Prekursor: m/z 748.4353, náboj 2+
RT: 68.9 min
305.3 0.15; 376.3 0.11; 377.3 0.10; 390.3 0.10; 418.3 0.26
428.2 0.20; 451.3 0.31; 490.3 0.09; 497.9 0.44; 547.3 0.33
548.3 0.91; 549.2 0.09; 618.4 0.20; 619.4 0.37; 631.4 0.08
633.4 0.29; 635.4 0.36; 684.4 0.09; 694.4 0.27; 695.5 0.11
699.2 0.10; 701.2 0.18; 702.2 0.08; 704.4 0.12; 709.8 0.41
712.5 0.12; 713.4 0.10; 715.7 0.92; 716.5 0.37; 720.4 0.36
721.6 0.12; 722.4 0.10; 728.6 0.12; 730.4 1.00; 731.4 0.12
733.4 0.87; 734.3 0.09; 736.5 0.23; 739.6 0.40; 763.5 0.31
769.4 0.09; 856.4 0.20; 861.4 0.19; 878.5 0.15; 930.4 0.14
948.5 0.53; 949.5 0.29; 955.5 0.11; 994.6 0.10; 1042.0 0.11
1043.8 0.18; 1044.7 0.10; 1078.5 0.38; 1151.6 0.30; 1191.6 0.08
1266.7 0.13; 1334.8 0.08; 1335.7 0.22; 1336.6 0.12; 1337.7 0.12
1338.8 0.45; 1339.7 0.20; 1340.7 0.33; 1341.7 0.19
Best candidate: (tmtpro)-LEADQSPK(tmtpro) [99%]
Elemental formula: C53[13C]14H112N12[15N]4O21
Mass error: +1.4 ppm
Explained intensity: 36%
Bonds covered: 7 of 7
Order taken from the database: none
Assigned peaks: 451.3 = y1 | 548.3 = y2 | 635.4 = y3 | 763.5 = y4 | 878.5 = y5 | 1078.5 = y7 | 418.3 = b1 | 547.3 = b2 | 618.4 = b3 | 733.4 = b4 | 861.4 = b5 | 948.5 = b6 | 930.4 = b6-H2O | 390.3 = a1 | 739.6 = precursor-H2O 2+ | 549.2 = y2 isotope | 734.3 = b4 isotope

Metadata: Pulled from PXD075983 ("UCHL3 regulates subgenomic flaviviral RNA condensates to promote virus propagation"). This one is from Homo sapiens. The protease used was trypsin. Run on Q Exactive HF, fragmented with CID. Fragments were measured at unit resolution, so match them within 0.5 m/z.